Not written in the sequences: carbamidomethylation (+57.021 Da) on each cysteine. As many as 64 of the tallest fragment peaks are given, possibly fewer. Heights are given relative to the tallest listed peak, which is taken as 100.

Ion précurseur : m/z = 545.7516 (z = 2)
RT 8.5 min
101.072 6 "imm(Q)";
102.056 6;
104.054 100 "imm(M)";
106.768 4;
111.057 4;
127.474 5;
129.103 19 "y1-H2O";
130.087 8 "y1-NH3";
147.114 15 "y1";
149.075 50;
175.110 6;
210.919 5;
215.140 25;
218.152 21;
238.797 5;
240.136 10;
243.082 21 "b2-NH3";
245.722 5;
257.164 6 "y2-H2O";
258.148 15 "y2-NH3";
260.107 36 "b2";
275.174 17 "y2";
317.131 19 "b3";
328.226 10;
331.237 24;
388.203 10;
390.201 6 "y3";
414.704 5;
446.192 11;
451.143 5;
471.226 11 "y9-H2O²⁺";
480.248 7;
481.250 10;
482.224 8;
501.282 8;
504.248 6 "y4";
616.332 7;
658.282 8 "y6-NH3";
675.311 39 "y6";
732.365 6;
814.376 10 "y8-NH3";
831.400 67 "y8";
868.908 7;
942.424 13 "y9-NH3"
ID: MQGVGNNDQK
Match probability: 99%
Calculated mass: 1089.4873 Da | Bond coverage: 7 of 9 | Taxon: Marchantia polymorpha | Observed mass: 1089.489 Da | Order not fixed by the main ion series: M1-Q2, G5-N6

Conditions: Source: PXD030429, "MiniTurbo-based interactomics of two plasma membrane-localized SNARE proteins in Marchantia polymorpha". Species sampled: Marchantia polymorpha. Enzyme: trypsin. Fragmentation by HCD; spectra measured on Q Exactive.